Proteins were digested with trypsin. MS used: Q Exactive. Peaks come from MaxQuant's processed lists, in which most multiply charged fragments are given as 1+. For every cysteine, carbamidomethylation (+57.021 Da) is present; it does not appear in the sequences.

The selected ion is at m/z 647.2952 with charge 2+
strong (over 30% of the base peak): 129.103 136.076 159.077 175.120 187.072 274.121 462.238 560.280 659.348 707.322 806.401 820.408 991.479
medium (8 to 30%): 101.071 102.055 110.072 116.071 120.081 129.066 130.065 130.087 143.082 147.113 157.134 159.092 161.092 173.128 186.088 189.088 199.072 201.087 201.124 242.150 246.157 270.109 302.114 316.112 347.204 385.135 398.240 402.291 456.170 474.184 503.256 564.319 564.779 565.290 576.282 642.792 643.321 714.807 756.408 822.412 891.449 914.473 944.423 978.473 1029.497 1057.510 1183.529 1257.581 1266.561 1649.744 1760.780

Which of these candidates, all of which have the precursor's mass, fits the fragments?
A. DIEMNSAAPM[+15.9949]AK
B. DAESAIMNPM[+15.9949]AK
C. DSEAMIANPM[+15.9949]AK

Answer: B

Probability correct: 99%
Peak assignments:
147.113  y1
462.238  y4
576.282  y5
707.322  y6
820.408  y7
891.449  y8
978.473  y9
187.072  b2
316.112  b3
474.184  b5
129.103  y1-H2O
130.087  y1-NH3
201.124  y2-NH3
398.240  y4-CH4SO
643.321  y6-CH4SO
756.408  y7-CH4SO
914.473  y9-CH4SO
385.135  b4-H2O
456.170  b5-H2O
159.077  a2
102.055  immonium E